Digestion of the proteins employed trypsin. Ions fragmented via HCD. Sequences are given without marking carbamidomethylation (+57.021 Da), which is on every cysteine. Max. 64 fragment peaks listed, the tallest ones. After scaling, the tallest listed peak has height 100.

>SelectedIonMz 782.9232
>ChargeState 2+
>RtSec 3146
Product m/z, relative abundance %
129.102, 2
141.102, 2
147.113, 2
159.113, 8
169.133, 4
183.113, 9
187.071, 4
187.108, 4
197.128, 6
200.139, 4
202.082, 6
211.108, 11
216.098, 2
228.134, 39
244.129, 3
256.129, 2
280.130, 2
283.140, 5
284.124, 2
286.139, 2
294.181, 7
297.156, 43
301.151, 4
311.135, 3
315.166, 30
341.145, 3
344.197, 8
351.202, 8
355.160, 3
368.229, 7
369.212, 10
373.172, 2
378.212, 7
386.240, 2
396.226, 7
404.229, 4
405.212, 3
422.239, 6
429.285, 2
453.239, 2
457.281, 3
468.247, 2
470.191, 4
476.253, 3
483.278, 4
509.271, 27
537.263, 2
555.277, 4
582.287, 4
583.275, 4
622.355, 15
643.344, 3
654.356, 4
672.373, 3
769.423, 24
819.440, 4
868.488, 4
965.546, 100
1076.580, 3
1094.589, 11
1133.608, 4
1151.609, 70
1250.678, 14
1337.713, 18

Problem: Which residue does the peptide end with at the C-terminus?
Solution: K, lysine.

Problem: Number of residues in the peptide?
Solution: A total of 14 residues.

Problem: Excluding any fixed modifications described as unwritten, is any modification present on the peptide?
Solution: The answer is yes: deamidation on Q6.

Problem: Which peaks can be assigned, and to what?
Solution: 129.10 = y1-18, 147.11 = y1, 159.11 = internal SV-28, 169.13 = internal PV-28, 187.07 = internal GQ[+0.9840], 187.11 = internal SV, 197.13 = internal PV, 200.14 = a2, 202.08 = internal NS, 211.11 = b2-17, 216.10 = internal SQ, 228.13 = b2, 244.13 = internal SVG, 283.14 = internal NSV-18, 284.12 = internal GQ[+0.9840]P, 286.14 = internal VGQ[+0.9840], 294.18 = y2, 297.16 = b3-18, 301.15 = internal NSV, 315.17 = b3, 344.20 = internal PVF, 373.17 = internal SVGQ[+0.9840], 396.23 = b4-18, 404.23 = y3-18, 405.21 = y3-17, 422.24 = y3, 457.28 = internal PVFL, 476.25 = internal FLSQ, 483.28 = y8(2+), 509.27 = y4, 582.29 = b6-18, 583.28 = b6-17, 622.36 = y5, 672.37 = internal PVFLSQ, 769.42 = y6, 868.49 = y7, 965.55 = y8, 1076.58 = y9-18, 1094.59 = y9, 1133.61 = y10-18, 1151.61 = y10, 1250.68 = y11, 1337.71 = y12

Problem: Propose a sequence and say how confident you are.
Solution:
#1 LNSVGQ[+0.9840]PVFLSQFK | high

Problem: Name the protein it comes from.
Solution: Methyltransferase-like protein 22 (METTL22, Q9BUU2), residues 38 to 51.

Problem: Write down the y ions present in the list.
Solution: y1, y2, y3, y4, y5, y6, y7, y8, y9, y10, y11 and y12.

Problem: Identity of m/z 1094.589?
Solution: Assignment for m/z 1094.589: y9, i.e. the last 9 residues (QPVFLSQFK), charge 1+.

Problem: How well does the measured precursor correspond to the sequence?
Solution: Theoretical m/z = 782.9221, thus error = +1.4 ppm.